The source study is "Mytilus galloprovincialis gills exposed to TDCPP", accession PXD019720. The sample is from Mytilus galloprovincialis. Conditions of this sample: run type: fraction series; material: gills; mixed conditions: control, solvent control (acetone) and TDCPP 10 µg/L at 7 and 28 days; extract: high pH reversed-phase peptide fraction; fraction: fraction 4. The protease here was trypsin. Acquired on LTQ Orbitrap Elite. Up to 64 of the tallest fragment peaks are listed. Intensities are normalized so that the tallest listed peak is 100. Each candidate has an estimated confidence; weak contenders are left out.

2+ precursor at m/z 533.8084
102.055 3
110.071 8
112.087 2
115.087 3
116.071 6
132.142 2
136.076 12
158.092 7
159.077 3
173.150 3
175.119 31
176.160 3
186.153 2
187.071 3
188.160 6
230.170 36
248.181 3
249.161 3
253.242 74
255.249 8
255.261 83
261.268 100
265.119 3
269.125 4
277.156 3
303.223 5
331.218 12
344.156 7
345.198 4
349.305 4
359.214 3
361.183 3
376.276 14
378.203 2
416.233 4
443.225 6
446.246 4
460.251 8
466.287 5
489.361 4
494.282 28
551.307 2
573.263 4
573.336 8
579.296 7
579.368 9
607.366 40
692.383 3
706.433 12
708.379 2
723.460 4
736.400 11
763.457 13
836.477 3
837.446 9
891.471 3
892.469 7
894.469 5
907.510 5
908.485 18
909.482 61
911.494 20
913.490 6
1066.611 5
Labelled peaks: {"607.366": "b3", "230.170": "cleaved tag", "175.119": "y1", "494.282": "b2", "763.457": "b5", "706.433": "b4", "136.076": "imm(Y)", "331.218": "b1", "736.400": "y6", "579.368": "a3", "573.336": "y5", "460.251": "y4", "158.092": "y1-NH3", "344.156": "y3-NH3", "443.225": "y4-NH3", "303.223": "a1", "466.287": "a2", "1066.611": "parent", "102.055": "imm(E)", "361.183": "y3", "112.087": "imm(R-NH3)"}
Top hit: [TMT6plex]-TYLVGER
Confidence: 99%
Elemental formula: C45[13C]4H80N11[15N]O14
Theoretical neutral mass: 1065.6021 Da
Backbone bonds with an ion: 6 of 6
Taxon: Mytilus galloprovincialis
Neutral mass: 1065.602 Da
Order not fixed by the main ion series: none